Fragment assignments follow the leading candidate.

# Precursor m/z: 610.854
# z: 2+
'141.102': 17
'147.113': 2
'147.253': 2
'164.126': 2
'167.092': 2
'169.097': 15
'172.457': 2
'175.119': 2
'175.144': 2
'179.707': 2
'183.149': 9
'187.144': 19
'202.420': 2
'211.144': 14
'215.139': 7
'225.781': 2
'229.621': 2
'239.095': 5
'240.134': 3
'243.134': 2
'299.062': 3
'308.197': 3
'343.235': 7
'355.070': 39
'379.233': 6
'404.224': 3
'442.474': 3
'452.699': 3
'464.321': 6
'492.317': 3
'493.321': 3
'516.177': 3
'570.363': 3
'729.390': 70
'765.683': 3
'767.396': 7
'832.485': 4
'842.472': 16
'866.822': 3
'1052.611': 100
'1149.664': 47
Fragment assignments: {"a2": 141.102, "b2": 169.097, "y1": 175.119, "int. PL-28": 183.149, "int. PL": 211.144, "int. PPL": 308.197, "b4": 379.233, "y3": 404.224, "a5": 464.321, "b5": 492.317, "y6": 729.390, "y7": 842.472, "y9": 1052.611, "y10": 1149.664}
Suggested sequence: APPLLPLDTQR, confident
Formula: C55H93N15O16
Explained intensity: 69%
Cleavages seen: 6 of 10
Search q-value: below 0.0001
Protein match: Putative GTP-binding protein 6 (Gtpbp6, Q3U6U5)
Organism: Mus musculus
Observed mass: 1219.693 Da
Order not shown by the fragments: P3-L4, P6-D8, T9-Q10

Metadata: Sample origin: Mus musculus. Conditions of this sample: material: RNA pull-down eluate from differentiated neuronal cell lysate; extract: desthiobiotinylated RNA affinity purification. Cleaved with trypsin. Instrument used: Q Exactive HF. Fragment m/z values are singly charged equivalents where a charge could be assigned, and as recorded otherwise.